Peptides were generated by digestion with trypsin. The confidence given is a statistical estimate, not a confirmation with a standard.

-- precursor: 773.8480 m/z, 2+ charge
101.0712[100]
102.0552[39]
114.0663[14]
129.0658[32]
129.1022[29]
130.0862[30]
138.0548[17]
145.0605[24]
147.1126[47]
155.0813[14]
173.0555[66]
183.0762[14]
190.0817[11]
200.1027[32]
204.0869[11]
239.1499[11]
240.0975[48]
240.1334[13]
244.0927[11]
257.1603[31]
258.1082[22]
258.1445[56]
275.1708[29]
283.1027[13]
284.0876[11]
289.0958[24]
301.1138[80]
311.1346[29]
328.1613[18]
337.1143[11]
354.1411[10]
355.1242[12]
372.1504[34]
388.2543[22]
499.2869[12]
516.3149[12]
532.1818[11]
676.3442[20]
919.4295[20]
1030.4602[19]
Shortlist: {"(+43.01)-EQAQQNEC(+57.02)QIQK": "high"}
Modified residues: carbamylation on the N-terminus and carbamidomethylation on C8 | Calculated monoisotopic mass: 1545.6842 Da | Precursor error: -1.8 ppm | Explained intensity: 77% | Bond coverage: 9 of 11 | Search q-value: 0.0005 | Precursor neutral mass: 1545.681 Da | Order not shown by the fragments: N6-E7
Marked peaks:
101.0712,immonium Q
102.0552,immonium E
129.1022,y1-18
130.0862,y1-17
145.0605,a1
147.1126,y1
173.0555,b1
200.1027,int. QA
244.0927,int. NE
257.1603,y2-18
258.1445,y2-17
275.1708,y2
283.1027,b2-18
284.0876,b2-17
289.0958,int. C(+57.02)Q
301.1138,b2
328.1613,int. QAQ
354.1411,b3-18
355.1242,b3-17
372.1504,b3
388.2543,y3
499.2869,y4-17
516.3149,y4
532.1818,int. QNEC(+57.02)
676.3442,y5
919.4295,y7
1030.4602,y8-17